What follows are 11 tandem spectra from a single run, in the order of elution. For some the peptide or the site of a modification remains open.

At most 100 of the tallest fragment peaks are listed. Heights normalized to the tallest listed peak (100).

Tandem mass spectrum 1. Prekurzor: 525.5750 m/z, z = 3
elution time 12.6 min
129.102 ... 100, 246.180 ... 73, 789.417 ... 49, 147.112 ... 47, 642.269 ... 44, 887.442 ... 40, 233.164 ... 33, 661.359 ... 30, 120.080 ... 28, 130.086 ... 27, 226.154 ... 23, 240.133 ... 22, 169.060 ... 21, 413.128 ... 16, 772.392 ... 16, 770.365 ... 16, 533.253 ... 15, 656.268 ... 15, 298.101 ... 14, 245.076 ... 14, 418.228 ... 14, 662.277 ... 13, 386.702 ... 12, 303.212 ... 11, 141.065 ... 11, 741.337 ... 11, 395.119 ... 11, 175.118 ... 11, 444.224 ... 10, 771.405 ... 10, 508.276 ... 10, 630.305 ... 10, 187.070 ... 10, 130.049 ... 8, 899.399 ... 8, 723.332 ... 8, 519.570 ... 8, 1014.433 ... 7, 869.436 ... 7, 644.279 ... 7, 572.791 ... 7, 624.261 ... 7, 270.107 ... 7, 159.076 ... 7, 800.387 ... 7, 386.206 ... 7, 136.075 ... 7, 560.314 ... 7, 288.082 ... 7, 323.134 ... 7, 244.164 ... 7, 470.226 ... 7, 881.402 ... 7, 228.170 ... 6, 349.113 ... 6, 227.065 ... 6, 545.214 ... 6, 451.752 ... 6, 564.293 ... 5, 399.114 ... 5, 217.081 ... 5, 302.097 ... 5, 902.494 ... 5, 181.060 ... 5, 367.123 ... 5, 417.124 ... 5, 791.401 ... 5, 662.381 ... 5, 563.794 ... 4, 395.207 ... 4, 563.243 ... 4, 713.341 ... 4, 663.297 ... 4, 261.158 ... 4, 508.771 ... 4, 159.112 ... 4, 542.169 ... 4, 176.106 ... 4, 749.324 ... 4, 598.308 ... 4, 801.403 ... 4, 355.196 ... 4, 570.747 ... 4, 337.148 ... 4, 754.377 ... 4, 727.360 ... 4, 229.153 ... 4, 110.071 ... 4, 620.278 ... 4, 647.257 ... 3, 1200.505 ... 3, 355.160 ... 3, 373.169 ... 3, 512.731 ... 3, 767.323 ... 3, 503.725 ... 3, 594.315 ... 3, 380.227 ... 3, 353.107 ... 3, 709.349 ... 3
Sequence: EGEDEKPKEN[+0.9840]GDVK (confidence 99%)
Monoisotopic mass: 1573.7108 Da; Mass error: -4.8 ppm; Residues the ladder does not order: P7-E9, G11-D12
Peak annotations: y1-H2O 129.10; y1-NH3 130.09; y1 147.11; a2 159.08; b2-H2O 169.06; b2 187.07; y2-H2O 228.17; y2-NH3 229.15; y2 246.18; N[+0.9840]GD internal 288.08; b3-H2O 298.10; GED internal 302.10; DEK-H2O internal 355.16; EKP internal 355.20; DEK internal 373.17; b4-H2O 413.13; EN[+0.9840]GD internal 417.12; y4 418.23; y8++ 444.22; y9++ 508.28; b9-H2O++ 512.73; precursor-H2O+++ 519.57; y5 533.25; b5-H2O 542.17; y10++ 572.79; y11++ 630.31; PKEN[+0.9840]GD internal 642.27; y6-H2O 644.28; b12-H2O++ 656.27; y13++ 723.33; b7-H2O 767.32; y8-H2O 869.44; y8 887.44

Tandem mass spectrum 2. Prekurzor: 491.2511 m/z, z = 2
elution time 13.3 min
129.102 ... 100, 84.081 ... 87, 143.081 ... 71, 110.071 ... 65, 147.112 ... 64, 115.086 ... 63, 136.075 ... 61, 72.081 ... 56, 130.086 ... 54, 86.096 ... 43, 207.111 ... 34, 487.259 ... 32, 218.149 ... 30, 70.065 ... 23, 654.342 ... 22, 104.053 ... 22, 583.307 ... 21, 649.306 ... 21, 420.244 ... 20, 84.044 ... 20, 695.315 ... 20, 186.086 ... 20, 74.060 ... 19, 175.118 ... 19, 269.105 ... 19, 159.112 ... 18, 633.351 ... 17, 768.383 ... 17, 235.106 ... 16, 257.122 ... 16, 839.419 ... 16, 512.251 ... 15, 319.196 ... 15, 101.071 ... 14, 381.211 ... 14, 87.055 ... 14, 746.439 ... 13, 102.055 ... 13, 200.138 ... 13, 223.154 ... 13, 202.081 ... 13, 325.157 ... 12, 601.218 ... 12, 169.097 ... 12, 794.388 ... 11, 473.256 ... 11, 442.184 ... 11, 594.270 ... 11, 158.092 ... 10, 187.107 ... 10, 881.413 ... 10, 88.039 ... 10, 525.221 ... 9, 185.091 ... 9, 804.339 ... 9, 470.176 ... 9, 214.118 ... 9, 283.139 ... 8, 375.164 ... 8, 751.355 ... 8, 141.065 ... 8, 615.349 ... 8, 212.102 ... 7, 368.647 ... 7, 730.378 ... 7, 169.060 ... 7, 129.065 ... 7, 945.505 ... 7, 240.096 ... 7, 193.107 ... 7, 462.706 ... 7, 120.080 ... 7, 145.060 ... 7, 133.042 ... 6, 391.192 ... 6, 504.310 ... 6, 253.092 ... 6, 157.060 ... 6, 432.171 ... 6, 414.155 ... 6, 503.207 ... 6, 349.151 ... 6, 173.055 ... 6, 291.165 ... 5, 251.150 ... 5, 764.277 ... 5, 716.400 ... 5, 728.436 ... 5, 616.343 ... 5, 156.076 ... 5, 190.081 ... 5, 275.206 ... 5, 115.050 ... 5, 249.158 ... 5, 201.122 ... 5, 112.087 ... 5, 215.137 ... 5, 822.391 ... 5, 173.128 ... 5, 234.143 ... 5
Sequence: VSVTSSEGSK selected as M+1 (confidence 99%)
Monoisotopic mass: 979.4822 Da; Residues the ladder does not order: S5-E7
Peak annotations: imm. V 72.08; imm. T 74.06; imm. E-H2O 84.04; imm. K-NH3 84.08; imm. E 102.06; y1-H2O 129.10; y1-NH3 130.09; y1 147.11; a2 159.11; b2-H2O 169.10; b2 187.11; y2 234.14; y3 291.17; y6 594.27; y7 695.32; y8 794.39; y9 881.41

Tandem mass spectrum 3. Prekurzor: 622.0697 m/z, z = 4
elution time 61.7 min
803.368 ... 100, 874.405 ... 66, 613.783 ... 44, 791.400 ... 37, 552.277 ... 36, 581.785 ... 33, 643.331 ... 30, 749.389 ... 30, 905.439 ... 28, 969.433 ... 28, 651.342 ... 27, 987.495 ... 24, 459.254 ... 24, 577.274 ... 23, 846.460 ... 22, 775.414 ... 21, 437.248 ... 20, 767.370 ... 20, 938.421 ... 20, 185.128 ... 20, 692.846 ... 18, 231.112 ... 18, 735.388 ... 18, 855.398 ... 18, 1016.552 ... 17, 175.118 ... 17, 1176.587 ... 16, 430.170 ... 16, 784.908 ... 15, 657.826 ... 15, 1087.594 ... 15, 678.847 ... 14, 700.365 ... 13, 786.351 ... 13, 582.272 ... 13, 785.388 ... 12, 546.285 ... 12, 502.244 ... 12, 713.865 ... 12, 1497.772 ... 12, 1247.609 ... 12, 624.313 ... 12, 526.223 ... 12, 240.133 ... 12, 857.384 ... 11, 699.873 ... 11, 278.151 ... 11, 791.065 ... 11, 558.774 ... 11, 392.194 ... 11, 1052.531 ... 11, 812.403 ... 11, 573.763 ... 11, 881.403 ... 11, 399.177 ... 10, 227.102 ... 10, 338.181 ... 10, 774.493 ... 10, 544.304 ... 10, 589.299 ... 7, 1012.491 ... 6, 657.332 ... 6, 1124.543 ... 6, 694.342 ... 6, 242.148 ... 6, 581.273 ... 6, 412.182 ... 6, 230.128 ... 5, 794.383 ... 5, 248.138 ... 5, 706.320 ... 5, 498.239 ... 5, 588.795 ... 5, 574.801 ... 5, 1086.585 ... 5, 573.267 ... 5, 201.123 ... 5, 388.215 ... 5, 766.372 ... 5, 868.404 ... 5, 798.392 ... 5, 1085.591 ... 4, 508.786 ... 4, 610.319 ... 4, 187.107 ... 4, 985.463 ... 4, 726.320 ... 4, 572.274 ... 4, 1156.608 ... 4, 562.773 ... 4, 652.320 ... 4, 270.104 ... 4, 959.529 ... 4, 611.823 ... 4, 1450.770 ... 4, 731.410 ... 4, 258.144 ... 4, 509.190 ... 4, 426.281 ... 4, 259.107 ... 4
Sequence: LAGIVRPHDLQC[+57.0215]HLAPEGQNMK selected as M+1 (confidence 95%)
Monoisotopic mass: 2483.2526 Da; Residues the ladder does not order: I4-D9, L10-C12, G18-Q19, M21-K22
Peak annotations: b2 185.13; b3 242.15; y2 278.15; y3 392.19; PEGQ internal 412.18; GIVR internal 426.28; y4-H2O 502.24; PEGQN internal 526.22; y10++ 562.77; y5 577.27; y6 706.32; b13++ 749.39; y20+++ 767.37; y7-NH3 786.35; y21+++ 791.07; y21+++ 13C 791.40; y7 803.37; y8-NH3 857.38; y8 874.41; b9 959.53; y9 987.50; y10 1124.54; b13 1497.77

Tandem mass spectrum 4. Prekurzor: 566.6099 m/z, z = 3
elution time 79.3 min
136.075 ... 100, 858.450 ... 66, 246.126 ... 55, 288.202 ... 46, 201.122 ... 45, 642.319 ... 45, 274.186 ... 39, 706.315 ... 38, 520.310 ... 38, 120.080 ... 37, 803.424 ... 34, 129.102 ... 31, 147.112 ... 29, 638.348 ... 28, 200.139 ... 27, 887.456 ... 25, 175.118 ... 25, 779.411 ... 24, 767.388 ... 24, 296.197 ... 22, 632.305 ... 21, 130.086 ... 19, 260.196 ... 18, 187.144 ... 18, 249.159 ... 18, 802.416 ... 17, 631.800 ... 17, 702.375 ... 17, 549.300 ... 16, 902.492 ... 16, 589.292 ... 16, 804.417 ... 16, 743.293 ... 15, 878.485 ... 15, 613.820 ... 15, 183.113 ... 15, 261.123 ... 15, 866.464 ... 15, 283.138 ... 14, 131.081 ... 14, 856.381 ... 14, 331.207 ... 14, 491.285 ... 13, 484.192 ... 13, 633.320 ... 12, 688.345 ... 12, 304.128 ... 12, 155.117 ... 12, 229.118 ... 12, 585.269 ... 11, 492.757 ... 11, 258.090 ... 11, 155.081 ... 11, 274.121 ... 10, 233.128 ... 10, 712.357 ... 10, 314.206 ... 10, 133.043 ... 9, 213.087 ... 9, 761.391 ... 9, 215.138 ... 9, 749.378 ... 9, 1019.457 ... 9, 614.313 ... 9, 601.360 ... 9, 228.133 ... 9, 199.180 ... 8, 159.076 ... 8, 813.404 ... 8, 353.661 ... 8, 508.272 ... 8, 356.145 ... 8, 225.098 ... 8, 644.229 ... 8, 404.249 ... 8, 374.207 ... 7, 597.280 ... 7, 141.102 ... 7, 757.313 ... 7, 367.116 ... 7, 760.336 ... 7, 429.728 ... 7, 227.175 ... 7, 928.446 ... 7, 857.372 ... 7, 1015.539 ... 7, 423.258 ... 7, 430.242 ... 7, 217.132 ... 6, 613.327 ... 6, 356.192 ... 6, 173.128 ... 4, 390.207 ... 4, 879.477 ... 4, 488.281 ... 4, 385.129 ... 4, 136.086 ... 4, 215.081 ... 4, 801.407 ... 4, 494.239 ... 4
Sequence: GTYLC[+57.0215]SHVC[+57.0215]VPYLK selected as M+1 (confidence 99%)
Monoisotopic mass: 1695.8113 Da; Residues the ladder does not order: G1-T2, C5-S6, C9-V10
Peak annotations: y1-H2O 129.10; y1-NH3 130.09; a2 131.08; imm. C(cam) 133.04; imm. Y 136.08; y1 147.11; b2 159.08; y2 260.20; b3-H2O 304.13; C[+57.0215]SH-H2O internal 367.12; PYL internal 374.21; C[+57.0215]SH internal 385.13; y6++ 390.21; y3 423.26; C[+57.0215]SHV internal 484.19; y8++ 508.27; y4 520.31; y10++ 631.80; y10++ 13C 632.31; y11++ 688.35; y6 779.41; y7 878.49; y8 1015.54

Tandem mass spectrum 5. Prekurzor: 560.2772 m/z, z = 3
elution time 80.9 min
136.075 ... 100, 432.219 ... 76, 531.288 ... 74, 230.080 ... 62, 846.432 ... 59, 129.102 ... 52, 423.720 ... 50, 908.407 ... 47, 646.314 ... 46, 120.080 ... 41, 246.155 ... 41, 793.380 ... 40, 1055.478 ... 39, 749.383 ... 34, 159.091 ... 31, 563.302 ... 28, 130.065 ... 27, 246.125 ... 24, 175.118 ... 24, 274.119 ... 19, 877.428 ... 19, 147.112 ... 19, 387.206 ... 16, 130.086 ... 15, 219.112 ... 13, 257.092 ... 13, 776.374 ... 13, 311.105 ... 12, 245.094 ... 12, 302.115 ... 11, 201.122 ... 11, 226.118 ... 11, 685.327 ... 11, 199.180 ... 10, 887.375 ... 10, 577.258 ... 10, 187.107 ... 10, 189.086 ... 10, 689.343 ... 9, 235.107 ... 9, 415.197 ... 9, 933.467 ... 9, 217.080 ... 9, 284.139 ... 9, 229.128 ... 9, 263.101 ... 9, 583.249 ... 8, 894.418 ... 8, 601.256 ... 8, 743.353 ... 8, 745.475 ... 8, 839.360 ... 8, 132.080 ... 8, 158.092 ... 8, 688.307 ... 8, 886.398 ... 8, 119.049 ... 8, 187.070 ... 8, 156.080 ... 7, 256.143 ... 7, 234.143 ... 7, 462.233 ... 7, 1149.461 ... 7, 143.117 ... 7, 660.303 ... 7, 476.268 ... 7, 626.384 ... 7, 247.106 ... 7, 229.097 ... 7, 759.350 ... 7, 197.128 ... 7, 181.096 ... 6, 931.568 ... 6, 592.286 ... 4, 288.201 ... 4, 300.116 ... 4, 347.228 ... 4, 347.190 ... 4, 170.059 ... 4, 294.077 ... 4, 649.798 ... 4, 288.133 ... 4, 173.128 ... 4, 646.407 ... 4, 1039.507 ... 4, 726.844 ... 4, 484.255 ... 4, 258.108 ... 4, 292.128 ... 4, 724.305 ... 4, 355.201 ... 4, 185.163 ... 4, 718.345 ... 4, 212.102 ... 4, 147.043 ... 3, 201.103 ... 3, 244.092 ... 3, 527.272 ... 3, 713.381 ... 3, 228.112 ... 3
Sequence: C[+57.0215]LIPM[+15.9949]GITSENVAEK selected as M+1 (confidence 90%)
Monoisotopic mass: 1676.8113 Da; Residues the ladder does not order: C1-L2, M5-G6, E10-V12, A13-E14
Peak annotations: y1-H2O 129.10; y1-NH3 130.09; y1 147.11; a2 246.13; b2 274.12; y3 347.19; b3 387.21; b4 484.26; y12++ 646.31; b6 688.31; y6 689.34; y7-NH3 759.35; y7 776.37; y8 877.43

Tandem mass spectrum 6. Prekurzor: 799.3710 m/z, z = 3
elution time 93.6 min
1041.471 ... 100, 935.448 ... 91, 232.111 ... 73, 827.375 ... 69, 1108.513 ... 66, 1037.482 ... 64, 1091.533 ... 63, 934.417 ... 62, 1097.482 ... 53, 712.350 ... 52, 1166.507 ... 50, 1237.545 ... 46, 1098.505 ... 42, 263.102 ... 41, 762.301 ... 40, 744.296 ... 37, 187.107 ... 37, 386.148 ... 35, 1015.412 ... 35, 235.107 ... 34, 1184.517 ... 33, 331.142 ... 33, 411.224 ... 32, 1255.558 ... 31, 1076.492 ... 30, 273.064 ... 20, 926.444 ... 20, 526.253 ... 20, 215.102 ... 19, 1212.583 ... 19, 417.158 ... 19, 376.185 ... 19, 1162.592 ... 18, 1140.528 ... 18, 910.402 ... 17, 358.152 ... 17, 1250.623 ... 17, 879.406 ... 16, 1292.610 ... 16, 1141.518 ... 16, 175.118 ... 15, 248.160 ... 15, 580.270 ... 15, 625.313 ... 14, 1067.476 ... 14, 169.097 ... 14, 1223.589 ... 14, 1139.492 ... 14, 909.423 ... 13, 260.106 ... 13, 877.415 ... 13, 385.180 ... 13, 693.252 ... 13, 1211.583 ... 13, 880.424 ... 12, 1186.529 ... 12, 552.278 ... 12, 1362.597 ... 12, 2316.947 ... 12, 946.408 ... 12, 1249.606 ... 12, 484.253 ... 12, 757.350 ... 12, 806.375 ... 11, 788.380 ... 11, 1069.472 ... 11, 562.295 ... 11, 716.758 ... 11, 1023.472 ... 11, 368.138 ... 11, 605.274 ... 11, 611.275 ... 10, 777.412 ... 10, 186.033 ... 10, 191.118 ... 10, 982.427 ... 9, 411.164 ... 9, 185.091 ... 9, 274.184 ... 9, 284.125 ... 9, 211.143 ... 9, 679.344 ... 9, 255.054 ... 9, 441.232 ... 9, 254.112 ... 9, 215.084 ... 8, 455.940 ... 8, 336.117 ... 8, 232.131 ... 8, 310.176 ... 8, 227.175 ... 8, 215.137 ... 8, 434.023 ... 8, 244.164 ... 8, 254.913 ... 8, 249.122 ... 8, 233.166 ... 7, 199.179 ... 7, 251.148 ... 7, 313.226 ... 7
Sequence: VDIDHPEGAYSAVDVDSVDYTK selected as M+1 (confidence 99%)
Monoisotopic mass: 2394.0863 Da; Residues the ladder does not order: V1-D2, I3-H5, P6-A9, T21-K22
Peak annotations: a2 187.11; b2 215.10; y2 248.16; PEG internal 284.13; b3-H2O 310.18; y3 411.22; DVDS internal 417.16; y4 526.25; a5 552.28; b5 580.27; y5 625.31; y6 712.35; y7 827.38; y8-NH3 909.42; y8 926.44; b9 934.42; y9 1041.47; b10 1097.48; y10 1140.53; b11-H2O 1166.51; b11 1184.52; y11 1211.58; y11 13C 1212.58; b12-H2O 1237.55; b12 1255.56

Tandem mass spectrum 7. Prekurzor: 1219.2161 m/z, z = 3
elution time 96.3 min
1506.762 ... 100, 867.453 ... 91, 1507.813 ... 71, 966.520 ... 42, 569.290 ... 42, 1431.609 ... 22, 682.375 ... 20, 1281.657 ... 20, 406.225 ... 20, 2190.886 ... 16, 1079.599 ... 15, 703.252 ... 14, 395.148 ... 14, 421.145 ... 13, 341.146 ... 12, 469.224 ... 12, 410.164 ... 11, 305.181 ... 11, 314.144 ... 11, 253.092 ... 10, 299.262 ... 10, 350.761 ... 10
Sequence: EGHDYTTQQGQNALC[+57.0215]GGNGC[+57.0215]PQDSLVGQIYTASK selected as M+1 (confidence 70%); else EGHDYTTQQGQNALC[+57.0215]GGN[+0.9840]GC[+57.0215]PQDSLVGQIYTASK (confidence 15%)
The extra dalton could be deamidation or an isotope peak.
Peak annotations under the best match: HD internal 253.09; y3 305.18; QQG internal 314.14; PQD internal 341.15; y4 406.23; b4-H2O 421.15; y5 569.29; y6 682.38; b6 703.25; y8 867.45; y9 966.52; y10 1079.60; y12 1281.66; y14 1506.76

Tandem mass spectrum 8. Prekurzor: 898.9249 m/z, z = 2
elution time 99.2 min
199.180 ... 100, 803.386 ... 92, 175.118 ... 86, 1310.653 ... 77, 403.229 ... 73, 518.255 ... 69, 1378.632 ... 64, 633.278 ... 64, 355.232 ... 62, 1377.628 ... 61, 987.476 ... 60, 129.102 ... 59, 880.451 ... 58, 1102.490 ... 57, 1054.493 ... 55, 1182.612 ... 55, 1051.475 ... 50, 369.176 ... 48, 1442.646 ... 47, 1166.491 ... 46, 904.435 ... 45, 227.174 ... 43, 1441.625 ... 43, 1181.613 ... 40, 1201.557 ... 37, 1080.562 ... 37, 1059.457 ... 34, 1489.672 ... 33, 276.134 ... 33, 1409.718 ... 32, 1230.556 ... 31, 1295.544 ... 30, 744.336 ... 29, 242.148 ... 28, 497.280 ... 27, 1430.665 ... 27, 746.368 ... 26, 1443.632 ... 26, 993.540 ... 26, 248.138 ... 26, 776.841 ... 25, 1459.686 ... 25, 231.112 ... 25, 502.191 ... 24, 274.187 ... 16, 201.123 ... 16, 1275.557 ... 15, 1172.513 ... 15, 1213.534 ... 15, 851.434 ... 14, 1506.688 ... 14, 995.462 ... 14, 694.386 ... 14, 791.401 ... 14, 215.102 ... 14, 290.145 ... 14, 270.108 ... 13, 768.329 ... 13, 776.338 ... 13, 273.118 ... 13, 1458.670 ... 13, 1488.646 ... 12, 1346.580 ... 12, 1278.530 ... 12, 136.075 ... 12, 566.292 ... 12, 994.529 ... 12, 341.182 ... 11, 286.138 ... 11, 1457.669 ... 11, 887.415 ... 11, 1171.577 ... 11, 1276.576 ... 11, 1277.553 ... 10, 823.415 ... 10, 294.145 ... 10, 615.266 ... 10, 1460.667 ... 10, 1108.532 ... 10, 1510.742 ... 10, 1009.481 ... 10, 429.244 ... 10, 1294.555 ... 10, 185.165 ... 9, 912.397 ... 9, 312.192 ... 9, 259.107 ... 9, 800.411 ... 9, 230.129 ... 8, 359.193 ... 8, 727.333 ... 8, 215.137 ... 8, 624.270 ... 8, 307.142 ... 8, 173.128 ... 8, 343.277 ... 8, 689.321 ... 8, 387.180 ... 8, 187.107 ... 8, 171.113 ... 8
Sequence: IIQFQDM[+15.9949]TGIDDLDR selected as M+1 (confidence 85%)
Monoisotopic mass: 1794.8458 Da; Residues the ladder does not order: none
Peak annotations: y1 175.12; a2 199.18; b2 227.17; y2-NH3 273.12; GID internal 286.14; y2 290.15; b3 355.23; y3 403.23; y4 518.26; y5-H2O 615.27; y5 633.28; y6 746.37; y13-H2O++ 776.34; y13-H2O++ 13C 776.84; y7 803.39; y8-NH3 887.42; y8 904.44; y9-CH4SO 987.48; y9 1051.48; y10-CH4SO 1102.49; y10 1166.49; y11-CH4SO 1230.56; y11 1294.56; y12-CH4SO 1377.63; y12-CH4SO 13C 1378.63; y12 1441.63; b13-NH3 1489.67

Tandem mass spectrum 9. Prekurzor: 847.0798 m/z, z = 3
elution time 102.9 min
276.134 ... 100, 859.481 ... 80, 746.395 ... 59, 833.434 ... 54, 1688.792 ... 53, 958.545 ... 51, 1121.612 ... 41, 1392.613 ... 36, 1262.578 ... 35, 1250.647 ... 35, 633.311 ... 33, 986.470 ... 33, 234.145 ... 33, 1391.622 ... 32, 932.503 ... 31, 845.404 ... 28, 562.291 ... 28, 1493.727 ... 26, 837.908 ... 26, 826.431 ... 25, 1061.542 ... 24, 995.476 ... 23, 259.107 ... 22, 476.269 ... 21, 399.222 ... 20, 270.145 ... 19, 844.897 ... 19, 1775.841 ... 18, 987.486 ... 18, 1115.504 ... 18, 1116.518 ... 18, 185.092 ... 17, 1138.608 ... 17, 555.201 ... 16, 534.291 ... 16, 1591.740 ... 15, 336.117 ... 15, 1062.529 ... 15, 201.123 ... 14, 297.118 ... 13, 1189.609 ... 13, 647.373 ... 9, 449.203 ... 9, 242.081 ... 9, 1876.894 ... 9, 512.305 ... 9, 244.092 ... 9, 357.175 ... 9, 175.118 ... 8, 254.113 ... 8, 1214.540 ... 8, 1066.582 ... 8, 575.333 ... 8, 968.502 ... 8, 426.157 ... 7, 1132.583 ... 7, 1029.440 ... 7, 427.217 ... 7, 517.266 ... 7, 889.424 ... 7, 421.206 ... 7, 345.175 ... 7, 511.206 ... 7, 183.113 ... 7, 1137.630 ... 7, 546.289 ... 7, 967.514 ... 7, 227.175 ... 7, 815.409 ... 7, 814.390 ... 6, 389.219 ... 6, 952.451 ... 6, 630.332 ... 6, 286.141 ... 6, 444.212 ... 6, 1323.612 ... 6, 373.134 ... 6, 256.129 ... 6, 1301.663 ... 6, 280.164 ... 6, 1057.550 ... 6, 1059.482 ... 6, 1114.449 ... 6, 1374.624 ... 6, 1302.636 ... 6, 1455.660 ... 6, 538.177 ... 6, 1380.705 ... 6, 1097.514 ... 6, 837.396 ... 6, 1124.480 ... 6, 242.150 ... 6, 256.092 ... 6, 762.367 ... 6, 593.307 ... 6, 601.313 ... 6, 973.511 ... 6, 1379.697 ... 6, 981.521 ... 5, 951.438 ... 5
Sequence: FQLSSVTSPSIEFEC[+57.0215]GGHVLESK selected as M+1 (confidence 99%)
Monoisotopic mass: 2537.2108 Da; Residues the ladder does not order: F1-Q2, S4-V6, S10-I11, G16-H18, L20-E21, S22-K23
Peak annotations: y2 234.15; b2-NH3 259.11; b2 276.13; TSP internal 286.14; y3-H2O 345.18; b3 389.22; PSIE internal 427.22; y4 476.27; y5 575.33; y8 826.43; y15++ 844.90; y15++ 13C 845.40; y9 986.47; y10-H2O 1097.51; y10 1115.50; y11 1262.58; y12 1391.62; y12 13C 1392.61; y14 1591.74; y15 1688.79; y16 1775.84; y17 1876.89

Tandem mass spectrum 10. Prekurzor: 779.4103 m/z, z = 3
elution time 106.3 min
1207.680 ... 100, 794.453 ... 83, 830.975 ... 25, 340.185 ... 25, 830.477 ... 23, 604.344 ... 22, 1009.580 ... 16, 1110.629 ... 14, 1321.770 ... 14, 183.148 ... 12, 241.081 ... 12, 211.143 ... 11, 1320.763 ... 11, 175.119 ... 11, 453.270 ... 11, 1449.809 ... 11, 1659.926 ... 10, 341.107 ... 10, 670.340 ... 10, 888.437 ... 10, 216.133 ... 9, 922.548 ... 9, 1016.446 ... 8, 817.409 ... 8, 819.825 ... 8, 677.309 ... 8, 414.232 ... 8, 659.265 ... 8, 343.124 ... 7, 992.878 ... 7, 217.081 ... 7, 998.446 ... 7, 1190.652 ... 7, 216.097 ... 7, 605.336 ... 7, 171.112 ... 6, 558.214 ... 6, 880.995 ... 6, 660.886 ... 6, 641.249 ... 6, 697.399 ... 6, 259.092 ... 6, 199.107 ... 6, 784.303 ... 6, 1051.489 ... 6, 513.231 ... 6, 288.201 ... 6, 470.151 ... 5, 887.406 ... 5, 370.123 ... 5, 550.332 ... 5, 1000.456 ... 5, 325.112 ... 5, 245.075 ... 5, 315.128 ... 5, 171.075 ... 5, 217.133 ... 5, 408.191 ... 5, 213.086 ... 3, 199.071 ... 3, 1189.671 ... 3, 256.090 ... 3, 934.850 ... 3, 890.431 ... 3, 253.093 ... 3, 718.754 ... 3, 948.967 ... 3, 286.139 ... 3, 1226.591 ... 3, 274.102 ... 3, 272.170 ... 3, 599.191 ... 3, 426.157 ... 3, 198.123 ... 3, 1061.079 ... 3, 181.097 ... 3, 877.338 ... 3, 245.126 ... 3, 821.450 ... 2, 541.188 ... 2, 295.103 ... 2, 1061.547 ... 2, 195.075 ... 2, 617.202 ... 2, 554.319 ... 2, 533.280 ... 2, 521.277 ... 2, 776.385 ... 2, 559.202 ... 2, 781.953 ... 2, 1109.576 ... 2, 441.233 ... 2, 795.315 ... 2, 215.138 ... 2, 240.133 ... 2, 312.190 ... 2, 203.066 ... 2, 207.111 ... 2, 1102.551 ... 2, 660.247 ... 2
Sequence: no confident match

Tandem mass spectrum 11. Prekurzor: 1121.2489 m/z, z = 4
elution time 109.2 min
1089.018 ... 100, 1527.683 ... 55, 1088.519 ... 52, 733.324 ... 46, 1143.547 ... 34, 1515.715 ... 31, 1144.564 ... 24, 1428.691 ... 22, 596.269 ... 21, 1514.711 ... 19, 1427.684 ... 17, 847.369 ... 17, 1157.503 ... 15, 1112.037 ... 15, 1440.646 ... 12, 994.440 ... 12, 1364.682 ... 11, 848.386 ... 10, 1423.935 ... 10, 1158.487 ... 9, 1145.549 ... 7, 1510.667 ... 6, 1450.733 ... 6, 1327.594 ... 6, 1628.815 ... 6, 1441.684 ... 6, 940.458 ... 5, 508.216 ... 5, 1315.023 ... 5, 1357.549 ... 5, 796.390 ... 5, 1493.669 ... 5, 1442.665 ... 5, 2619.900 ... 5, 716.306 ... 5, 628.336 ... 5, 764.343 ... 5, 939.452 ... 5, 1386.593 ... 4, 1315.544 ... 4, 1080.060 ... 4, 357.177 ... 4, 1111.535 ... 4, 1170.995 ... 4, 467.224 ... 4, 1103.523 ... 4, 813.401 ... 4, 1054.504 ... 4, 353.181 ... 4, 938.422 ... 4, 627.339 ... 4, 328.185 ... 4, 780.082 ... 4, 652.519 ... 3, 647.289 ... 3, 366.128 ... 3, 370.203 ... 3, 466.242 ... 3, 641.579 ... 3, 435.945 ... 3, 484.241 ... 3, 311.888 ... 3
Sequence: VLDSSYDFDDDKTDGYKDFYQQGHIPSSVYFNPQNC[+57.0215]SK selected as M+2 (confidence 55%)
Peak annotations: b3 328.19; SYD internal 366.13; b5-H2O 484.24; y4 508.22; y6-NH3 716.31; y6 733.32; y13++ 764.34; y7 847.37; y8 994.44; y9 1157.50; y13-NH3 1510.67; y13 1527.68

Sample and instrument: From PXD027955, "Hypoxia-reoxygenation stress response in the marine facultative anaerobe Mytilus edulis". The biological material was derived from Mytilus edulis. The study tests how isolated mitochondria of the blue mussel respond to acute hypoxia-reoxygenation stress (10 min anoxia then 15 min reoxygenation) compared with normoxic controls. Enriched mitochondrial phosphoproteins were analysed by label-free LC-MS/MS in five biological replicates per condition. Sample conditions: material: digestive gland mitochondria; extract: phosphoprotein enrichment; treatment: normoxic control. Digestion protease: trypsin. Data acquired on Q Exactive.